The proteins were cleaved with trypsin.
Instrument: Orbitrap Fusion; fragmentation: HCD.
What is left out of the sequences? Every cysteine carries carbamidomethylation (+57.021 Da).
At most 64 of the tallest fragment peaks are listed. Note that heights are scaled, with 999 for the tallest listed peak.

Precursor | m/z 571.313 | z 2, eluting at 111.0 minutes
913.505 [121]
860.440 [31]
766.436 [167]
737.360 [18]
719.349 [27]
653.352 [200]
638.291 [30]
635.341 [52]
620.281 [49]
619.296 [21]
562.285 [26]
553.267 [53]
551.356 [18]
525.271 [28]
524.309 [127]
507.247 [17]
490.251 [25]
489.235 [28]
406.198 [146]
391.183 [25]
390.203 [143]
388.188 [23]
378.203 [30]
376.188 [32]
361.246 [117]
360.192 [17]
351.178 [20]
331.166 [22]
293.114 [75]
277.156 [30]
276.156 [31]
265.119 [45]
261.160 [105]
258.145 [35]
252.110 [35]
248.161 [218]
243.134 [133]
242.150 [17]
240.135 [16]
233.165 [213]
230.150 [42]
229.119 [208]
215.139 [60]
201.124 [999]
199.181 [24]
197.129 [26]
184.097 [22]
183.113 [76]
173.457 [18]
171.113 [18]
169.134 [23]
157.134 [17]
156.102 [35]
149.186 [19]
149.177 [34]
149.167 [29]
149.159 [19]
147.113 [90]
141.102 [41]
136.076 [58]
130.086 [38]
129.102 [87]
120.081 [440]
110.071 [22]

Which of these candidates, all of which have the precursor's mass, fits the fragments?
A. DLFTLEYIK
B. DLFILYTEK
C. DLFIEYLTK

C, which is DLFIEYLTK.

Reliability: confident, 99%
Ion assignments: {"y1": 147.113, "y2": 248.161, "y3": 361.246, "y4": 524.309, "y5": 653.352, "y6": 766.436, "y7": 913.505, "b2": 229.119, "b3": 376.188, "y1-18": 129.102, "y1-17": 130.086, "y2-18": 230.150, "y5-18": 635.341, "a2": 201.124, "LT-18 internal": 197.129, "LT internal": 215.139, "LF-28 internal": 233.165, "IE internal": 243.134, "LF internal": 261.160, "EY-28 internal": 265.119, "YL internal": 277.156, "EY internal": 293.114, "YLT-18 internal": 360.192, "YLT internal": 378.203, "IEY-18 internal": 388.188, "FIE internal": 390.203, "IEY internal": 406.198, "EYLT internal": 507.247, "FIEY internal": 553.267, "imm(F)": 120.081, "imm(Y)": 136.076}